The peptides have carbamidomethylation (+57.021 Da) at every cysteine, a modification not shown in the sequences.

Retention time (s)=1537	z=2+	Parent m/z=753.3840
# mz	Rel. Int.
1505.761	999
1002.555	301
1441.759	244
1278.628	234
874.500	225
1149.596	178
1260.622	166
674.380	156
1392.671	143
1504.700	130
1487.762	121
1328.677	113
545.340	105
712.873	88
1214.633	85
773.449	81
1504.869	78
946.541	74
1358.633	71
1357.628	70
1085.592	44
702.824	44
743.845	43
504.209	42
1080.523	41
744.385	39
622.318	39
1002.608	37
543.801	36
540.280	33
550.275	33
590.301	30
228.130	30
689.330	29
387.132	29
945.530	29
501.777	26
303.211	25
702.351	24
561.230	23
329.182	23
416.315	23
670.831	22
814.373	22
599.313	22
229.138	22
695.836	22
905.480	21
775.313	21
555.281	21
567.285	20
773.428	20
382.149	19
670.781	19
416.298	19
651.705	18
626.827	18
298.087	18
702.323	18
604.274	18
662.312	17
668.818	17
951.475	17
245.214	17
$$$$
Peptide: LNEM[+15.9949]GATVEELKR
Certainty: near certain
Other candidates: none
Modifications: oxidation on M4
Precursor mass error: -1.4 ppm
Matched intensity: 65%
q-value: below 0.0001
Measured neutral mass: 1504.753 Da
Stretches of unproven order: K12-R13
Annotation:
- 228.130: b2
- 303.211: y2
- 329.182: a3
- 416.298: y3
- 501.777: y9²⁺
- 504.209: b4
- 545.340: y4
- 561.230: b5
- 674.380: y5
- 744.385: p-H2O²⁺
- 773.449: y6
- 814.373: b8-H2O
- 874.500: y7
- 945.530: y8
- 1002.555: y9
- 1085.592: y10-CH4SO
- 1149.596: y10
- 1214.633: y11-CH4SO
- 1260.622: y11-H2O
- 1278.628: y11
- 1328.677: y12-CH4SO
- 1392.671: y12
- 1505.761: p

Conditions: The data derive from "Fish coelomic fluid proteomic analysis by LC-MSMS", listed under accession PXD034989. Proteins were proteolysed with trypsin. Acquisition instrument: timsTOF Pro.